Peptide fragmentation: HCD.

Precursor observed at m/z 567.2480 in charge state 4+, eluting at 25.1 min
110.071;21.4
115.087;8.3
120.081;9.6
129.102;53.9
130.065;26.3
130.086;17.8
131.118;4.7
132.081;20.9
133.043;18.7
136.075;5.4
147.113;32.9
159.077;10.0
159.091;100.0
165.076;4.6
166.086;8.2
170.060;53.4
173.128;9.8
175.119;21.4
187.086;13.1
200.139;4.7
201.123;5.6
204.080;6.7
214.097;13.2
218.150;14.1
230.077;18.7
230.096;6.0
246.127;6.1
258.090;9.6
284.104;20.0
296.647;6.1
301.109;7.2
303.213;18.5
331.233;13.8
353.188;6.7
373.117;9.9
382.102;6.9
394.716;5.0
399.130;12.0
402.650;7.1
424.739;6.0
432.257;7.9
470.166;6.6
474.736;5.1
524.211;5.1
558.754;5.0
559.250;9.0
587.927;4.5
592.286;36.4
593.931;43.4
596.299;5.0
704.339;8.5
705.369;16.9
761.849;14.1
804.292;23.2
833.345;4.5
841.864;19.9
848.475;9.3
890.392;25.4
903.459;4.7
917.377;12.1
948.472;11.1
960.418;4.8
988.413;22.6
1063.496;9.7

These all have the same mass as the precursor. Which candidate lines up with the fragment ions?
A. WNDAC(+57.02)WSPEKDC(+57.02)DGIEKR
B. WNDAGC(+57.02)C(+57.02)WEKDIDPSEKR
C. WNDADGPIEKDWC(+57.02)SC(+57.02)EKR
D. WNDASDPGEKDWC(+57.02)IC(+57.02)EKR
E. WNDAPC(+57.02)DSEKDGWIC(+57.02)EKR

WNDAPC(+57.02)DSEKDGWIC(+57.02)EKR, choice E.

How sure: very strong
Annotated peaks: 159.091 [imm W]; 593.931 [y14³⁺]; 592.286 [y4]; 890.392 [y14²⁺]; 175.119 [y1]; 284.104 [b2-NH3]; 841.864 [y13²⁺]; 133.043 [imm C(cam)]; 230.077 [internal ND]; 303.213 [y2]; 705.369 [y5]; 761.849 [y12²⁺]; 399.130 [b3-NH3]; 948.472 [y7]; 373.117 [internal PC(+57.02)D]; 1063.496 [y8]; 258.090 [internal PC(+57.02)]; 704.339 [y11²⁺]; 432.257 [y3]; 353.188 [y5²⁺]; 470.166 [b4-NH3]; 296.647 [y4²⁺]; 230.096 [internal PC(+57.02)-CO]; 474.736 [y7²⁺]; 596.299 [y9²⁺]; 833.345 [y13-NH3²⁺]